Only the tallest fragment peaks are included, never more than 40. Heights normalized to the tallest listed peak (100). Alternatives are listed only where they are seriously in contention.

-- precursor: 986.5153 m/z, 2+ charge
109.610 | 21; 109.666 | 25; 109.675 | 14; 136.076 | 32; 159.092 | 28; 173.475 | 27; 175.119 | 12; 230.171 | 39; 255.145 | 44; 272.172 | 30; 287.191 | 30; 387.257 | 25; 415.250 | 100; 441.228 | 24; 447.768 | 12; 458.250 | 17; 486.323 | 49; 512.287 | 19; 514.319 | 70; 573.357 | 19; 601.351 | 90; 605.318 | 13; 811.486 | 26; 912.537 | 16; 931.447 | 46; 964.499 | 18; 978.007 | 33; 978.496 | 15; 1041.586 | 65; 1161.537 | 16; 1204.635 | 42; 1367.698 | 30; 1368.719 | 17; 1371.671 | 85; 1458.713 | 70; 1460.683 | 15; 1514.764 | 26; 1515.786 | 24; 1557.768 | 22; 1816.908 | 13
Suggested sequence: [TMT6plex]-GQVSPLTEYYFWPR (near certain, 99%)
Molecular formula: C92[13C]4H135N20[15N]O24; Calculated mass: 1971.0093 Da; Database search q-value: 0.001; Observed mass: 1971.016 Da
Peak identities: 415.25 b2 | 601.35 b4 | 1371.67 y10 | 514.32 b3 | 1458.71 y11 | 1041.59 b8 | 486.32 a3 | 931.45 y6 | 255.15 y2-NH3 | 1204.64 b9 | 230.17 cleaved tag | 978.01 parent-NH3^2 | 136.08 imm. Y | 272.17 y2 | 1367.70 b10 | 287.19 b1 | 159.09 imm. W | 1514.76 b11 | 811.49 b6 | 387.26 a2 | 441.23 y3-NH3 | 1557.77 y12 | 573.36 a4 | 458.25 y3 | 1161.54 y8 | 912.54 b7 | 605.32 y4 | 175.12 y1

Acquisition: Organism: Chlamydomonas reinhardtii. The sample: material: extracellular vesicles from culture medium. Protein cleavage by trypsin. Instrument: Orbitrap Fusion; fragmentation: HCD.